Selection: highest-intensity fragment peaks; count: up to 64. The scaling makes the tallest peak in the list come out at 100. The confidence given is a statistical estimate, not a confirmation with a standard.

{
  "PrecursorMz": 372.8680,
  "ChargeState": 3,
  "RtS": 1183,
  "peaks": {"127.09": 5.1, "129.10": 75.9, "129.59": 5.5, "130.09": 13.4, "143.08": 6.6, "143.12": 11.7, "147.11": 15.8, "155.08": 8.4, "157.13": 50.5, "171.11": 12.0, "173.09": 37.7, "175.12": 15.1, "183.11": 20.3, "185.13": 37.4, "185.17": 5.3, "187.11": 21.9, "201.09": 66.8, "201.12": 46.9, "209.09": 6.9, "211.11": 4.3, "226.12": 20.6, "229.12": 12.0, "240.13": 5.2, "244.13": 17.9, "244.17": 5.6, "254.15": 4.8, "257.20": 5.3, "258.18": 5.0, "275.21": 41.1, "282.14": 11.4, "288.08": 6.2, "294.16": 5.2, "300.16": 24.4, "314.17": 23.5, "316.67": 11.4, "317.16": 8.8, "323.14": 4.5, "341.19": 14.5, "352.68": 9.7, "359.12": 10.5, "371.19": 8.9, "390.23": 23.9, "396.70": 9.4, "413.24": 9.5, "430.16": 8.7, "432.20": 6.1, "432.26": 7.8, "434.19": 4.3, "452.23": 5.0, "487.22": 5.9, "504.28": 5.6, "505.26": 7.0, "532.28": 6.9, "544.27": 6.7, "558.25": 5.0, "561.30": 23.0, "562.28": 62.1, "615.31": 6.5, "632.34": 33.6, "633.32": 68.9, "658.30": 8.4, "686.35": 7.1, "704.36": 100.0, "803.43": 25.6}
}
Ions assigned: 704.36 -> y7; 129.10 -> y1-H2O; 633.32 -> y6; 201.09 -> internal-AE; 562.28 -> y5; 157.13 -> a2; 201.12 -> internal-EV-CO; 275.21 -> y2; 173.09 -> internal-AE-CO; 185.13 -> b2; 803.43 -> y8; 300.16 -> internal-AEV; 390.23 -> y3; 314.17 -> b3; 187.11 -> y3-NH3(2+); 244.13 -> y4-H2O(2+); 147.11 -> y1; 130.09 -> y1-NH3; 171.11 -> internal-VA; 229.12 -> internal-EV; 143.12 -> internal-VA-CO; 282.14 -> internal-AEV-H2O; 359.12 -> internal-AGDD; 352.68 -> y7(2+); 413.24 -> b4; 371.19 -> internal-AEVA; 317.16 -> y6(2+); 686.35 -> y7-H2O; 505.26 -> y4; 544.27 -> y5-H2O; 143.08 -> internal-AA; 615.31 -> y6-H2O; 288.08 -> internal-GDD; 129.59 -> y2-NH3(2+); 257.20 -> y2-H2O; 258.18 -> y2-NH3; 211.11 -> internal-EV-H2O
Potential peptides: {"LAEVAAGDDKK": "near certain, 99%"}
Elemental formula: C47H81N13O18; Precursor mass error: -0.1 ppm; Organism: Homo sapiens; Precursor neutral mass: 1115.582 Da

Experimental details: Sample from Homo sapiens. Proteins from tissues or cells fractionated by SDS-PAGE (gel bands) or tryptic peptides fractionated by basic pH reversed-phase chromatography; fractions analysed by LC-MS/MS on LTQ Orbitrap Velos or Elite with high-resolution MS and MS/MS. Recorded for this sample: clinical group: histologically normal; time: fetal; material: gut; extract: basic reversed-phase peptide fractionation; method: basic reversed-phase fractionation, LTQ Orbitrap Elite; fraction: 15. Peptide fragmentation: HCD.